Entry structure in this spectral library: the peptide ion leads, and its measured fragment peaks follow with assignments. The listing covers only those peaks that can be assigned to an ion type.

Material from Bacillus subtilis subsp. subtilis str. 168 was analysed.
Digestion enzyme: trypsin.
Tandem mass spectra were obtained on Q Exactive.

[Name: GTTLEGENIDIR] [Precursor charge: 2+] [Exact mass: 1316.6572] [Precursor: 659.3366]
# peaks
(131.081,6) a2 / (159.077,6) b2 / (175.119,33) y1 / (242.114,71) b3-H2O / (260.124,12) b3
(288.203,100) y2 / (355.198,13) b4-H2O / (403.230,9) y3 / (630.360,13) y5 / (816.420,89) y7
(945.464,80) y8 / (1058.552,13) y9 / (1159.593,6) y10
Est. probability: 99%